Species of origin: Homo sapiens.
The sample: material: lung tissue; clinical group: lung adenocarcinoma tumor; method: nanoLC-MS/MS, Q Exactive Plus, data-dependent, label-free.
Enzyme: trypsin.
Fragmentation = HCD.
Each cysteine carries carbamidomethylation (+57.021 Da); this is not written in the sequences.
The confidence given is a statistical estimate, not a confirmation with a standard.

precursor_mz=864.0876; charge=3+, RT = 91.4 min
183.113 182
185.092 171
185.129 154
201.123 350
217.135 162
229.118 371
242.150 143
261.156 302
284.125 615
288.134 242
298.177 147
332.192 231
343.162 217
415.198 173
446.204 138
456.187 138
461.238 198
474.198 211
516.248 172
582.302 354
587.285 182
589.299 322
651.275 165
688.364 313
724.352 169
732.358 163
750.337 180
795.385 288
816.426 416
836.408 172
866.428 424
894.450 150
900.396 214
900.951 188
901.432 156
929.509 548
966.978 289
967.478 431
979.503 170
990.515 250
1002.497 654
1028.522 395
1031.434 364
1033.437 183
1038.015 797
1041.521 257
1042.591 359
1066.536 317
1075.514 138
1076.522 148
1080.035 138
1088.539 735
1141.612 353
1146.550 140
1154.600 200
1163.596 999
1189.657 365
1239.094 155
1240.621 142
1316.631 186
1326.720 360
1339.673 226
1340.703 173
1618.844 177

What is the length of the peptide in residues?
It has 22 residues.

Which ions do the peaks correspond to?
261.156 (y2 +NK), 332.192 (y3 +A), 461.238 (y4 +E), 589.299 (y5 +Q), 688.364 (y6 +V), 816.426 (y7 +Q), 929.509 (y8 +I), 1042.591 (y9 +I), 1189.657 (y10 +F), 1326.720 (y11 +H), 1618.844 (y13 +YE), 966.978 (y16++ +DQA), 1002.497 (y17++ +A), 1038.015 (y18++ +A), 1088.539 (y19++ +T), 1239.094 (y21++ +N[Deamidated]W), 229.118 (b2 +LN[Deamidated]), 415.198 (b3 +W), 516.248 (b4 +T), 587.285 (b5 +A), 900.951 (y15-NH3++), 1080.035 (y19-NH3++), 201.123 (a2), 242.150 (internal IQ), 288.134 (internal WT), 474.198 (internal N[Deamidated]WTA), 967.478 (y16++ 13C)

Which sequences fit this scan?
LN[Deamidated]WTAADQAYEHFIIQVQEANK
Confidence: near certain